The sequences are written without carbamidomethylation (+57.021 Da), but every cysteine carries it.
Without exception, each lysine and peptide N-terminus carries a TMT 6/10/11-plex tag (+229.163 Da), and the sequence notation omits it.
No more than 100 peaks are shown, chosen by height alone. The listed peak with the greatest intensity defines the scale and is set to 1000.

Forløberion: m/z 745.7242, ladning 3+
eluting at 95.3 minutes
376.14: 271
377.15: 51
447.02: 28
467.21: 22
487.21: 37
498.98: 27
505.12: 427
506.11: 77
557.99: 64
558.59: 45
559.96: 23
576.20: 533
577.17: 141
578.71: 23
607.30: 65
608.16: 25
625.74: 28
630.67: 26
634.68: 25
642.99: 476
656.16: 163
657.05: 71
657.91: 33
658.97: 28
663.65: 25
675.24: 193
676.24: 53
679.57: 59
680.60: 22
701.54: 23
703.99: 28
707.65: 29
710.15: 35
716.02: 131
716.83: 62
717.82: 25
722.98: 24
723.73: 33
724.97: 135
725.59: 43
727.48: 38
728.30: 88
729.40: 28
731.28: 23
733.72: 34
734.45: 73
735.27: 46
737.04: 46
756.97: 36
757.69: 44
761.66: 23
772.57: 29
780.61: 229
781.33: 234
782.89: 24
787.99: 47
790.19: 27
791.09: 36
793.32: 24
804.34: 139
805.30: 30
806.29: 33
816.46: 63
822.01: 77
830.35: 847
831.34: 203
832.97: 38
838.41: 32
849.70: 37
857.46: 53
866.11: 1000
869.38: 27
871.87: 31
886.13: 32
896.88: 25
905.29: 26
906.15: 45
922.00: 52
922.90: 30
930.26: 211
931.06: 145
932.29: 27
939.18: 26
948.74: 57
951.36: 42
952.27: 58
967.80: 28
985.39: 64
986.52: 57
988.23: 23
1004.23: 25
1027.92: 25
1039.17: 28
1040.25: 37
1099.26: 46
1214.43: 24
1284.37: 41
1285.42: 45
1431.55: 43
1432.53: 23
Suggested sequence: DDPVTN(deam)LNNAFEVAEK - good, 85% / DDPVTNLN(deam)NAFEVAEK - speculative, 10%
The peaks do not settle the modification site.
Formula: C92[13C]8H157N21[15N]2O34 | Calculated mass: 2234.1472 Da | Backbone bonds with an ion: 8 of 15 | Source protein: Alpha-actinin-4 (ACTN4, O43707) | Residues: 218-233 | Protein's organism: Homo sapiens | Neutral mass: 2234.151 Da | Stretches of unproven order: D1-V4, T5-L7, N8-A10
Labelled peaks for the first candidate:
y1+ 376.14
y1+ M+1 377.15
y2-H2O+ 487.21
y2+ 505.12
y2+ M+1 506.11
y3+ 576.20
y3+ M+1 577.17
y9++ 625.74
b10++ 642.99
b4+ 656.16
b4+ M+1 657.05
y4+ 675.24
y4+ M+1 676.24
b11++ 716.02
b12++ 780.61
y5+ 804.34
y5+ M+1 805.30
b13++ 830.35
b14++ 866.11
b15++ 930.26
y6+ 951.36
b7+ 985.39
b11+ 1431.55
b11+ M+1 1432.53

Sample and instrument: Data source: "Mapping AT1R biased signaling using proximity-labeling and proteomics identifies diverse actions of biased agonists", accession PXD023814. Species: Homo sapiens. Sample conditions: material: cells (streptavidin-enriched proximity-labeled proteins); genotype: doxycycline-inducible AT1R-APEX overexpression; extract: biotin-streptavidin enrichment; method: TMT multiplexed labeling, Orbitrap. Proteolysis was carried out with trypsin. Method used for fragmentation: CID. The fragment scans are low resolution (about ±0.5 m/z).